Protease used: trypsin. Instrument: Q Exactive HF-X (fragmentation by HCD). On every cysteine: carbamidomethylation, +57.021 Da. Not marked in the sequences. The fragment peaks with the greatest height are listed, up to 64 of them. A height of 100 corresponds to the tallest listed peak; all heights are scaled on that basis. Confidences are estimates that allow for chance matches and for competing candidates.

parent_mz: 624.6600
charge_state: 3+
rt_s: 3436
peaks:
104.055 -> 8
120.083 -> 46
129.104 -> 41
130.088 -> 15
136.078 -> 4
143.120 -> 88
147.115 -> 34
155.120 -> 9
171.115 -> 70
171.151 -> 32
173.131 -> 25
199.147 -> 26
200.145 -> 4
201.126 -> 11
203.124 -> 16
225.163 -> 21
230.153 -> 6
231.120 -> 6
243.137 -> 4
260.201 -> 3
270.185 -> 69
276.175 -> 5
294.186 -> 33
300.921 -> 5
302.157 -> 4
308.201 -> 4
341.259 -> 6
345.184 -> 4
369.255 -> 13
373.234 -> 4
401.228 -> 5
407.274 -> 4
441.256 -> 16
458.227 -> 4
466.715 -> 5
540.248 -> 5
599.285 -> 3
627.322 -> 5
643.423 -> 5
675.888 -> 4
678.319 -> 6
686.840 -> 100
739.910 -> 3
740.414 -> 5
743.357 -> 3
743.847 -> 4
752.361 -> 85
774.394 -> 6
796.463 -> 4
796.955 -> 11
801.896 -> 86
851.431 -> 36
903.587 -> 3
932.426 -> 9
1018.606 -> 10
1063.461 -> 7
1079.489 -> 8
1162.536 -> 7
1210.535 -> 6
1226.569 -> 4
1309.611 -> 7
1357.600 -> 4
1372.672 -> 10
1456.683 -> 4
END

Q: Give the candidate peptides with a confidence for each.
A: GLVVMPSREEFGEFFK
Estimated probability: 99%
Alternatives: -

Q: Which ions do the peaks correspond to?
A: y11²⁺ (686.840) | a2 (143.120) | y13²⁺ (801.896) | y12²⁺ (752.361) | b2 (171.115) | b3 (270.185) | Imm-F (120.083) | y1-H2O (129.104) | y14²⁺ (851.431) | y1 (147.115) | y2 (294.186) | int. VV-CO (171.151) | int. VV (199.147) | int. VM-CO (203.124) | y3 (441.256) | y1-NH3 (130.088) | b4 (369.255) | y11 (1372.672) | Imm-M (104.055) | int. VM (231.120) | y6 (774.394) | a4 (341.259) | y5 (627.322) | y2-H2O (276.175) | y12-NH3²⁺ (743.847) | int. PSREE (599.285) | y12-H2O²⁺ (743.357)

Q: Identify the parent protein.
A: Single-stranded-DNA-specific exonuclease RecJ (recJ, A0A291KE20, Brochothrix thermosphacta), residues 663 to 678.

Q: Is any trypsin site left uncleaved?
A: 1: after R8.

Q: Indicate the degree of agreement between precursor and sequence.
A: Expected m/z 624.6502; deviation +15.7 ppm.